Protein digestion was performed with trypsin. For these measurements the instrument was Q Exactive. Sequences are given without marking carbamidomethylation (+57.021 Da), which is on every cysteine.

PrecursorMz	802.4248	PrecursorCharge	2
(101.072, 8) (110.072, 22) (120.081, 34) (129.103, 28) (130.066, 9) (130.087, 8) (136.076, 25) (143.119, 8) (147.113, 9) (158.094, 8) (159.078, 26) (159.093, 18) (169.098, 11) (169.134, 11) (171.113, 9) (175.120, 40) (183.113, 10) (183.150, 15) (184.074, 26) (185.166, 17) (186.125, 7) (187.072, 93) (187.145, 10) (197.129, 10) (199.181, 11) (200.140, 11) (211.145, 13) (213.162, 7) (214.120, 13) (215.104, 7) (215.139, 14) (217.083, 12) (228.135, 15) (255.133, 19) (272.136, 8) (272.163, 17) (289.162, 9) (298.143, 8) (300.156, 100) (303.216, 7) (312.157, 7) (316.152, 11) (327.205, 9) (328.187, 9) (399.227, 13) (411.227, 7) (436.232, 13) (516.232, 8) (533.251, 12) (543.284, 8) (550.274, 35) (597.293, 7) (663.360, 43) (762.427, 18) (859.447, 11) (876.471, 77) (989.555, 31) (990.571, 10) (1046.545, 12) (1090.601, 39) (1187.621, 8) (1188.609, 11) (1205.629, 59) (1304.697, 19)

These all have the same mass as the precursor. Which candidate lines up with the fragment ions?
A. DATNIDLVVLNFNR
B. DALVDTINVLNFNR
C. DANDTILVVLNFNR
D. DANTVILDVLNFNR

B
b and y ions matched in the spectrum: 7 for A, 14 for B, 7 for C and 7 for D.

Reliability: almost certain, 99%
Peaks accounted for: 120.081 [Imm-F]; 158.094 [y_1-NH3]; 159.078 [a_2]; 175.120 [y_1]; 185.166 [internal-LV-CO]; 186.125 [internal-NV-CO]; 187.072 [b_2]; 187.145 [internal-TI-CO]; 197.129 [internal-TI-H2O]; 200.140 [internal-IN-CO]; 213.162 [internal-LV]; 214.120 [internal-NV]; 215.104 [internal-VD]; 215.139 [internal-TI]; 217.083 [internal-DT]; 228.135 [internal-IN]; 272.136 [y_2-NH3]; 272.163 [a_3]; 289.162 [y_2]; 298.143 [internal-VDT-H2O]; 300.156 [b_3]; 316.152 [internal-VDT]; 327.205 [internal-INV]; 328.187 [internal-LVD]; 399.227 [b_4]; 436.232 [y_3]; 533.251 [y_4-NH3]; 550.274 [y_4]; 597.293 [b_6-H2O]; 663.360 [y_5]; 762.427 [y_6]; 859.447 [y_7-NH3]; 876.471 [y_7]; 989.555 [y_8]; 1090.601 [y_9]; 1187.621 [y_10-H2O]; 1188.609 [y_10-NH3]; 1205.629 [y_10]; 1304.697 [y_11]